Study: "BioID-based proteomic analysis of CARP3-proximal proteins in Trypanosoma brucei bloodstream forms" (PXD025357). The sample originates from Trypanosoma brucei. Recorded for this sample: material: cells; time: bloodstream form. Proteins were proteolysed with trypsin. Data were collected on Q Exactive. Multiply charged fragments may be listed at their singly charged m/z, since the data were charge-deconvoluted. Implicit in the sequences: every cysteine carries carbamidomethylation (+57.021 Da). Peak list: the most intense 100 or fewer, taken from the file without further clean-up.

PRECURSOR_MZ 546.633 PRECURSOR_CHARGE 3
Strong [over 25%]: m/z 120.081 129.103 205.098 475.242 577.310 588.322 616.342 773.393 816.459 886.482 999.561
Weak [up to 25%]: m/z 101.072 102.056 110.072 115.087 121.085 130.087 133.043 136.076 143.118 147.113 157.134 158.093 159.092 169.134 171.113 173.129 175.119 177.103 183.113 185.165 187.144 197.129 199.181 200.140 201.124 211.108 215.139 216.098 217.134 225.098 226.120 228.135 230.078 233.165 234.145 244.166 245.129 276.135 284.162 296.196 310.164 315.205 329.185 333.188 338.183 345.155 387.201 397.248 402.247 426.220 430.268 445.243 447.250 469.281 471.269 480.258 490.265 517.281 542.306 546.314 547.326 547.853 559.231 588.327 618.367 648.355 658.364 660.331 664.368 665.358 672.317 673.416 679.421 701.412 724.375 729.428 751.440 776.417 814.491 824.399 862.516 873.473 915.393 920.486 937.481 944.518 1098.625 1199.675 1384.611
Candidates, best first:
* SHLHIILCFSPVSK [confident]
Matched intensity: 29%
Backbone bonds with an ion: 10 of 13
Source protein: Dynein heavy chain, putative (Tb11.02.0760, Q386I6)
Protein positions: 3017-3030
Protein's organism: Trypanosoma brucei
Annotated peaks: imm(F) 120.081, y1-H2O 129.103, b4 475.242, y4 430.268, b6 701.412, imm(H) 110.072, y7 824.399, y8 937.481, y1 147.113, a6 673.416, y2 234.145, imm(C(cam)) 133.043, y1-NH3 130.087, a4 447.250, y6 664.368, imm(F) 13C 121.085, b2 225.098, b3 338.183, internal SPV 284.162, b5 588.327, y3-H2O 315.205, b7 814.491